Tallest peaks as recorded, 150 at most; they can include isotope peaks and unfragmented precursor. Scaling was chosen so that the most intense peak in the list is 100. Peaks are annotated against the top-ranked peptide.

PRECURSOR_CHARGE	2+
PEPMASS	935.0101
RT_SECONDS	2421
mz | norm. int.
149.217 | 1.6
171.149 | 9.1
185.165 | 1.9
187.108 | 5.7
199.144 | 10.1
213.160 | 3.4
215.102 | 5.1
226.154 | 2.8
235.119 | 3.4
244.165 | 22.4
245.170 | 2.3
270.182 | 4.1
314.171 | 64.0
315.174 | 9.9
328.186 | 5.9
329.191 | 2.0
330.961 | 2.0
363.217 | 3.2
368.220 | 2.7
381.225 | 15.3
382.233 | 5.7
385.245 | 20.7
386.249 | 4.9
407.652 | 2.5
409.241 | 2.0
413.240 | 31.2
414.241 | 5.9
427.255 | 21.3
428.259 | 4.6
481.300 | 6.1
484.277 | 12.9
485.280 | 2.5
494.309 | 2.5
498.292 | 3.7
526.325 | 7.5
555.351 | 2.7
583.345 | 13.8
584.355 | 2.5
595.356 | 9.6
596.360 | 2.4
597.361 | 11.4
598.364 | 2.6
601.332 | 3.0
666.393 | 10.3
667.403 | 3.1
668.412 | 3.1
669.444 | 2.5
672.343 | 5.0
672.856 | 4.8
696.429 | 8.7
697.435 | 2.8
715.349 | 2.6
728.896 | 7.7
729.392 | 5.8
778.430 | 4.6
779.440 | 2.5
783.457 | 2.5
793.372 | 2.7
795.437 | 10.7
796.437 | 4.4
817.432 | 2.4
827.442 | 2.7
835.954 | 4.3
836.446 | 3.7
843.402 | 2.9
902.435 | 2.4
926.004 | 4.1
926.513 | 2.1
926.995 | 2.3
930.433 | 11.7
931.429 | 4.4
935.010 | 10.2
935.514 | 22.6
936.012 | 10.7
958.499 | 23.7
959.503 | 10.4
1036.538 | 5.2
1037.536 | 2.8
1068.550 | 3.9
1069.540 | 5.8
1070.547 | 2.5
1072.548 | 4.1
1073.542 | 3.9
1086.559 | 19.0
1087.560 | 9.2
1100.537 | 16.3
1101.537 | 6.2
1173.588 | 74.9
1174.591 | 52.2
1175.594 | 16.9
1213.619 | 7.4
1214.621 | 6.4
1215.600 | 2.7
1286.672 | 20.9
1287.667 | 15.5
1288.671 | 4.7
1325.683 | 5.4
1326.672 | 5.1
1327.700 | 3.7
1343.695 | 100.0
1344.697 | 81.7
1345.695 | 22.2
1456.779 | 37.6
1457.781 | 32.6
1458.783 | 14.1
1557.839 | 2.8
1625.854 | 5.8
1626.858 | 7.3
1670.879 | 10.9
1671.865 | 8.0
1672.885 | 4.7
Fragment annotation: 244.17 [y2], 381.23 [y3], 494.31 [y4], 595.36 [y5], 666.39 [y6], 795.44 [y7], 958.50 [y8], 1086.56 [y9], 1173.59 [y10], 1286.67 [y11], 1343.70 [y12], 1456.78 [y13], 728.90 [y13++], 778.43 [y14++], 1670.88 [y15], 199.14 [b2], 314.17 [b3], 413.24 [b4], 526.33 [b5], 583.35 [b6], 696.43 [b7], 783.46 [b8], 1625.85 [b15], 226.15 [y2-H2O], 363.22 [y3-H2O], 1068.55 [y9-H2O], 1069.54 [y9-NH3], 1325.68 [y12-H2O], 171.15 [a2], 385.25 [a4], 555.35 [a6], 926.00 [parent-H2O++], 935.01 [parent++], 185.17 [int. VL-CO], 187.11 [int. VD-CO], 213.16 [int. VL], 215.10 [int. VD], 235.12 [int. HP], 270.18 [int. VLG], 328.19 [int. DVL], 427.26 [int. VDVL], 245.17 [y2 iso1], 315.17 [b3 iso1], 329.19 [int. DVL iso1], 386.25 [a4 iso1], 414.24 [b4 iso1], 428.26 [int. VDVL iso1], 596.36 [y5 iso1], 667.40 [y6 iso1], 697.44 [b7 iso1], 729.39 [y13++ iso1], 796.44 [y7 iso1], 926.51 [parent-H2O++ iso1], 959.50 [y8 iso1], 1070.55 [y9-NH3 iso1], 1087.56 [y9 iso1], 1174.59 [y10 iso1], 1175.59 [y10 iso2], 1287.67 [y11 iso1], 1288.67 [y11 iso2], 1344.70 [y12 iso1], 1345.70 [y12 iso2], 1457.78 [y13 iso1], 1458.78 [y13 iso2], 1626.86 [b15 iso1]
Match: VVDVLGLSQYEATLHPK
Confidence: confident
Modifications: none | Calculated monoisotopic mass: 1868.0044 Da | Precursor error: +0.7 ppm | Bonds covered: 14 of 16 | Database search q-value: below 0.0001 | Source protein: Penicillin-binding protein PbpB (pbpB1, A0A0D8FXR8) | Residues: 77-93 | Protein's organism: Ferrimicrobium acidiphilum | Order not fixed by the main ion series: P16-K17

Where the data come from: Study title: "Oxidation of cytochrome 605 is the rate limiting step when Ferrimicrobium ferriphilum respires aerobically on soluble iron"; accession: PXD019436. The sample was sourced from Ferrimicrobium acidiphilum DSM 19497. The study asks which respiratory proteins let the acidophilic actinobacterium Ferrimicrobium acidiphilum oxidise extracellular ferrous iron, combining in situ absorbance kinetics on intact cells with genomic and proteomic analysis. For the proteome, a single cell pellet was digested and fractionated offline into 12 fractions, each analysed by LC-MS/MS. Sample details: strain: DSM 19497; material: cells. The peptides result from digestion with trypsin. Tandem mass spectra were obtained on Orbitrap Fusion by means of HCD fragmentation.